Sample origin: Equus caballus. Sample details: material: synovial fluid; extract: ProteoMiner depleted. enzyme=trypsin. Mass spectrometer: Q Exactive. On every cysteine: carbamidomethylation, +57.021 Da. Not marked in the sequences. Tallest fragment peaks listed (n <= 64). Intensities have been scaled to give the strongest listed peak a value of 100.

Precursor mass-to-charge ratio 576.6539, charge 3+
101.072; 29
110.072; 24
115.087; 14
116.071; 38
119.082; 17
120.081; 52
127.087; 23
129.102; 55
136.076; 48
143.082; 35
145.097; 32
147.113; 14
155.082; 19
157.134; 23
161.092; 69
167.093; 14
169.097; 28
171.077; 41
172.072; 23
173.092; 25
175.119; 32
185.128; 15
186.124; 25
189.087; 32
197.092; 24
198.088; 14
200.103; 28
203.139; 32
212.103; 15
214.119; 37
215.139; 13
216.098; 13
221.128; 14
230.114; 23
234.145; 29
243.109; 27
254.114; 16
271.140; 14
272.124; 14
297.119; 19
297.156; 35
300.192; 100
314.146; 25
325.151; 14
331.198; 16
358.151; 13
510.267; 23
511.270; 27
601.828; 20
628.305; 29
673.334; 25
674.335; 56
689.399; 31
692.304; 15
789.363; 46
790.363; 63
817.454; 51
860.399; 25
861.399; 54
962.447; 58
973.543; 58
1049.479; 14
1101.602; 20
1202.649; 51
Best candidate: VNGAAITQGVQTTRPSK
Confidence: almost certain
Lower-ranked matches: none in contention
PTMs: none
Precursor mass error: +4.2 ppm
Intensity explained: 30%
Backbone bonds with an ion: 10 of 16
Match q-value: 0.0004
Source protein: Immmunoglobulin lambda light chain variable region (IGL, A0A0A1E487)
Protein's organism: Equus caballus
Residues whose order the peaks leave open: V1-N2, A4-I6, G9-V10, T12-R14
Peak annotations:
101.072; 29 <immonium Q>
110.072; 24 <?>
115.087; 14 <?>
116.071; 38 <?>
119.082; 17 <?>
120.081; 52 <?>
127.087; 23 <?>
129.102; 55 <y1-H2O>
136.076; 48 <?>
143.082; 35 <?>
145.097; 32 <?>
147.113; 14 <y1>
155.082; 19 <?>
157.134; 23 <?>
161.092; 69 <?>
167.093; 14 <?>
169.097; 28 <?>
171.077; 41 <?>
172.072; 23 <?>
173.092; 25 <?>
175.119; 32 <?>
185.128; 15 <?>
186.124; 25 <a2>
189.087; 32 <?>
197.092; 24 <b2-NH3>
198.088; 14 <?>
200.103; 28 <internal-GAA>
203.139; 32 <?>
212.103; 15 <?>
214.119; 37 <b2>
215.139; 13 <?>
216.098; 13 <?>
221.128; 14 <?>
230.114; 23 <?>
234.145; 29 <y2>
243.109; 27 <internal-NGA>
254.114; 16 <b3-NH3>
271.140; 14 <b3>
272.124; 14 <?>
297.119; 19 <?>
297.156; 35 <?>
300.192; 100 <?>
314.146; 25 <internal-NGAA>
325.151; 14 <b4-NH3>
331.198; 16 <y3>
358.151; 13 <?>
510.267; 23 <?>
511.270; 27 <?>
601.828; 20 <y11^2>
628.305; 29 <?>
673.334; 25 <?>
674.335; 56 <?>
689.399; 31 <y6>
692.304; 15 <?>
789.363; 46 <?>
790.363; 63 <?>
817.454; 51 <y7>
860.399; 25 <?>
861.399; 54 <?>
962.447; 58 <?>
973.543; 58 <y9>
1049.479; 14 <?>
1101.602; 20 <y10>
1202.649; 51 <y11>